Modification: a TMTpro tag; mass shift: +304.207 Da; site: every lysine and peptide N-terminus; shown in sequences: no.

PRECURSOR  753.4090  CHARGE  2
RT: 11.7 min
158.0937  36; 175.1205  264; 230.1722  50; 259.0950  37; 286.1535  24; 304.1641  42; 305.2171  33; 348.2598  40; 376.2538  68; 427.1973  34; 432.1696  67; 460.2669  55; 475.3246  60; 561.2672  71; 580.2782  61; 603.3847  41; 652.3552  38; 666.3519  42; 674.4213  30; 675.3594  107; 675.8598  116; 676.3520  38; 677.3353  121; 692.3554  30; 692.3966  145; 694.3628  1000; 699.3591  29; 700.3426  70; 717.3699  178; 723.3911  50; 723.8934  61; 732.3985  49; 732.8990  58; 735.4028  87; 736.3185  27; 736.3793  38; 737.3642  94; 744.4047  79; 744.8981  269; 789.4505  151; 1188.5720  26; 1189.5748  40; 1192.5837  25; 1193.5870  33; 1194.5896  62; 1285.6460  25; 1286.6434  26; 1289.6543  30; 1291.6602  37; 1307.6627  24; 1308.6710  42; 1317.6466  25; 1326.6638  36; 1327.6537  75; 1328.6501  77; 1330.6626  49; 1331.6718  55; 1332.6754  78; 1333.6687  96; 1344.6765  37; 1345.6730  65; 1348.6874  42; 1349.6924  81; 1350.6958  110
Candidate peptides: {"AVQADQERER": "99%"}
Calculated mass: 1504.7919 Da; Matched intensity: 30%; Backbone bonds with an ion: 8 of 9; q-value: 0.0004; Source protein: Leucine-rich repeat-containing protein 59 (Lrrc59, Q922Q8); Location: 150-159; Taxon: Mus musculus; Precursor neutral mass: 1504.803 Da; Residues whose order the peaks leave open: Q6-E7
Assigned peaks: p-NH3 2+ (744.8981), y(1) (175.1205), y(5) (717.3699), b(5) (789.4505), p-H2O 2+ (744.4047), y(5)-NH3 (700.3426), b(1) (376.2538), b(2) (475.3246), y(3) (460.2669), b(9) 2+ (666.3519), y(2) (304.1641), b(3) (603.3847), a(1) (348.2598), y(1)-NH3 (158.0937), intact tag (305.2171), b(4) (674.4213), y(5)-H2O (699.3591), y(2)-H2O (286.1535)

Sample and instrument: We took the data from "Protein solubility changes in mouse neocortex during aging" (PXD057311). The origin of the sample is Mus musculus. Conditions of this sample: run type: fraction series; material: neocortex; fraction: basic pH fraction 30. The digestion used trypsin. Peptides were fragmented with HCD and the spectra were recorded on Orbitrap Exploris 480.